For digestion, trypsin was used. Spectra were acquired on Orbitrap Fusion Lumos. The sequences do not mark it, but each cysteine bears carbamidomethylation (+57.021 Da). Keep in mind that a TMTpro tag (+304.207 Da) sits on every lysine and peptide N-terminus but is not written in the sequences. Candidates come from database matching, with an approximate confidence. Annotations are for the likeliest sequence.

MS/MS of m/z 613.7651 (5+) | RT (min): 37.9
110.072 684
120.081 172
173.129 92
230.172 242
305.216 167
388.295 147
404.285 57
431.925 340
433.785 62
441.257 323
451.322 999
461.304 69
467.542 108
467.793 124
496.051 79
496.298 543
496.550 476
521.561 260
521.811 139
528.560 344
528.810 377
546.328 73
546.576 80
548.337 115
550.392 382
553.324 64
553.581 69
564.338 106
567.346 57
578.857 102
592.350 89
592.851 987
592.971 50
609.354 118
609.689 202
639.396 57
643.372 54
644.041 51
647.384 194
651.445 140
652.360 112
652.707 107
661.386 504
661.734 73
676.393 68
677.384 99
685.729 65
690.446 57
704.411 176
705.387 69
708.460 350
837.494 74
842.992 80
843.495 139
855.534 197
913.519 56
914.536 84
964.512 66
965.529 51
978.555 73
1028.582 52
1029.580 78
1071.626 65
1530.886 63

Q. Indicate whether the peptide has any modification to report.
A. No, none.

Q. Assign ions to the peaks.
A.
451.32  y1 +K
550.39  y2 +V
651.45  y3 +T
708.46  y4 +G
855.53  y5 +F
433.79  b2 2+ +KE
564.34  b5 2+ +FGG
592.85  b6 2+ +G
661.39  b7 2+ +H
441.26  b7 3+
704.41  b11 3+
690.45  y4-H2O
548.34  int KD
677.38  int KDE
110.07  imm(H)
120.08  imm(F)
305.22  cleaved tag

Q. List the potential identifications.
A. KEFGGGHIKDEVFGTVK 99%

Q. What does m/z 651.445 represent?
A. m/z 651.445 is y3: the last 3 residues (TVK), charge 1+.

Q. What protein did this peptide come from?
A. Twinfilin-1 (Twf1, Q91YR1), residues 110 to 126.

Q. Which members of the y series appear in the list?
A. y1, y2, y3, y4 and y5.

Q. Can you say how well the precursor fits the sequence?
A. The mass error is +0.9 ppm, as the calculated m/z is 613.7645.